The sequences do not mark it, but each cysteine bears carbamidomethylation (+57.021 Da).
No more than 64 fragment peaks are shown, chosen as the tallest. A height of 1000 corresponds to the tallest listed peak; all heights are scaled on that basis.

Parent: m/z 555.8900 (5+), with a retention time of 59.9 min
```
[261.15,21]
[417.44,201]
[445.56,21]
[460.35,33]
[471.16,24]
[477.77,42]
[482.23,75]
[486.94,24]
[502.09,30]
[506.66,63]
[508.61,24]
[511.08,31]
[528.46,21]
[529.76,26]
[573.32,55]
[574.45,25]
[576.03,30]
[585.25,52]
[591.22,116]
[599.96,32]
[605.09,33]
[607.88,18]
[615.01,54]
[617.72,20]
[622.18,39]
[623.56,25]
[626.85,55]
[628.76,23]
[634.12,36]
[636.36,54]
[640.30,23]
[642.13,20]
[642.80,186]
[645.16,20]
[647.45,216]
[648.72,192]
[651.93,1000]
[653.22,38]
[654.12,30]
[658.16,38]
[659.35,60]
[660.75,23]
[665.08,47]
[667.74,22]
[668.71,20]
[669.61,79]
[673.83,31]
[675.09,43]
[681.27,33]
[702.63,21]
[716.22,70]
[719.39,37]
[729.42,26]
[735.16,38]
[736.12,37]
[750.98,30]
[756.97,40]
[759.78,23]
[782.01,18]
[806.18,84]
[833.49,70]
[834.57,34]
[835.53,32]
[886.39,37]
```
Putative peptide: TATSFLHQAKQQPHHTEPYIKALE
How sure: 99%
Other possibilities: n/a
Elemental formula: C125H191N35O37
Mass error: -0.1 ppm
Share of listed intensity explained: 23%
Cleavages seen: 6 of 23
Taxon: Schizosaccharomyces pombe
Measured neutral mass: 2774.414 Da
Order not fixed by the main ion series: T1-S4, F5-Q8, A9-E17, P18-Y19, K21-A22, L23-E24
Interpreted peaks:
mz,ion
261.15,y2
417.44,y7^2
460.35,y4
573.32,y5
574.45,y5 isotope
642.80,b17-17^3 or b17-18^3
648.72,b17^3
806.18,y20^3
833.49,y7
834.57,y7 isotope
886.39,b8

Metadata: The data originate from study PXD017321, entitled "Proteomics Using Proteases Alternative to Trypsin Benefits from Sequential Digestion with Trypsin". Organism of origin: Schizosaccharomyces pombe OY26. Conditions of this sample: strain: oy26; material: whole cell lysate; extract: in-gel digest with GluC. The digesting enzyme was Glu-C. Spectra were recorded on LTQ Orbitrap Elite using CID fragmentation. The fragment scans are low resolution (about ±0.5 m/z).